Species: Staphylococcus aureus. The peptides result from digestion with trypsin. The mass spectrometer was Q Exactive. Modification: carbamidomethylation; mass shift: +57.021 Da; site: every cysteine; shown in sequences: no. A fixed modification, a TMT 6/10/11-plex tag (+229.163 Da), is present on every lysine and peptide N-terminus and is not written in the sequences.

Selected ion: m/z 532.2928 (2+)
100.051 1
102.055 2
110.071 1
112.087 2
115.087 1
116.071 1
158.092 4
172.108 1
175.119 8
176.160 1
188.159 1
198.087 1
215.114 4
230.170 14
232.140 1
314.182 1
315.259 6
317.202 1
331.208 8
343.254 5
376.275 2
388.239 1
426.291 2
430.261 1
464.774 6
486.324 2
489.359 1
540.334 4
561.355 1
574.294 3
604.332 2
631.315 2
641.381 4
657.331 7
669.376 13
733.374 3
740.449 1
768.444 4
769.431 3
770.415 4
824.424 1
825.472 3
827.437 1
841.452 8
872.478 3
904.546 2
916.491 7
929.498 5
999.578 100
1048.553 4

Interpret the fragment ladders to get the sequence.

The precursor is at m/z 532.2928, its charge is 2+, and its neutral mass is 1062.571 Da.

y ladder as read from the C-terminus, with water plus a proton (19.018) as the base:
y1 175.119: +156.101 = R
y2 232.140: +57.021 = G
y3 331.208: +99.068 = V
y5 574.294: +243.086 = possibly D + Q, or E + N, or G + W (order not shown)
From: last y ion; to: whole peptide (MH+); difference: 489.28 = possibly L/I + M(+15.99), or P + Y, after taking off the terminal +229.16 (order not shown)

Series: b; read from: N-terminus; start: a proton (1.007):
b1 343.254: +342.247 = L/I with the terminal +229.16
b3 604.332: +261.078 = possibly C(+57.02) + T, or M(+15.99) + N (order not shown)
b4 733.374: +129.042 = E
Beyond the last b ion, up to the whole peptide (MH+, less water): 312.19 = a mass that would fit R + R

The complement of y 574.294 lies 147.04 from b 343.254: M(+15.99)
The complement of y 574.294 lies 114.04 from b 604.332: N

The peptide assignment is LM[Oxidation]NEVGR, for which the calculated mass is 1062.569 Da. The ladders do not distinguish L from I.

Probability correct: 99%
Assignments: 175.12 -> y1, 232.14 -> y2, 331.21 -> y3, 574.29 -> y5, 343.25 -> b1, 604.33 -> b3, 733.37 -> b4, 158.09 -> y1-NH3, 215.11 -> y2-NH3, 314.18 -> y3-NH3, 657.33 -> y6-CH4SO, 426.29 -> b2-CH4SO, 540.33 -> b3-CH4SO, 669.38 -> b4-CH4SO, 768.44 -> b5-CH4SO, 315.26 -> a1, 102.06 -> imm(E), 112.09 -> imm(R-NH3), 230.17 -> whole tag